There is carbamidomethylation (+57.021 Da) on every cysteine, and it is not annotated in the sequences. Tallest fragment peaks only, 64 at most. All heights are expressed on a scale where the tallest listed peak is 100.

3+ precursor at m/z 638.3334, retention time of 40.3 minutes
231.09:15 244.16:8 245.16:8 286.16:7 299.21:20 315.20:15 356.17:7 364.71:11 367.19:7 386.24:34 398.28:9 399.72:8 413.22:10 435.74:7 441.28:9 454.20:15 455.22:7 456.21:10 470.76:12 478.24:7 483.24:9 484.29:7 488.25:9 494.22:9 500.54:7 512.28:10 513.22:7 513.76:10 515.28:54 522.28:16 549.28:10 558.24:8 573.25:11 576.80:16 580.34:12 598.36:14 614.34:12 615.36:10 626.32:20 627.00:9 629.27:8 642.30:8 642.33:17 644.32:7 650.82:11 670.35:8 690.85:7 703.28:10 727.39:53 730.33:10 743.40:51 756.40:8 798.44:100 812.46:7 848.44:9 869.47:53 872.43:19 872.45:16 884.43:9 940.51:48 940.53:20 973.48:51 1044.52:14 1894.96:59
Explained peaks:
ion	m/z
y2	244.16
y3	315.20
y4	386.24
y5	515.28
y6	614.34
y7	743.40
y8	872.43
y9	973.48
y10	1044.52
b3	299.21
b4	398.28
b6	598.36
b7	727.39
b8	798.44
b8^2+	399.72
b9	869.47
b10	940.51
b10^2+	470.76
y9-H2O^2+	478.24
y10-H2O^2+	513.76
y11-H2O^2+	549.28
y17-H2O^2+	848.44
y18-NH3^2+	884.43
b6-H2O	580.34
b11-H2O^2+	512.28
b12-H2O^2+	576.80
b14-H2O^2+	690.85
Ranking:
1. KAVVAEEAAATEEVEAAPK - very strong, 99%
Elemental formula: C82H137N21O31
Explained intensity: 61%
Bond coverage: 14 of 18
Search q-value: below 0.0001
Protein match: Large ribosomal subunit protein bL21 (rplU, A5FJP5)
Residues: 114-132
Species: Flavobacterium johnsoniae
Observed mass: 1911.978 Da
Order not fixed by the main ion series: K1-V3, A5-E6, P18-K19

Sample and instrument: The material is from Flavobacterium johnsoniae. The sample: medium: CYE medium. Digested with trypsin. The instrument in this experiment was timsTOF Pro.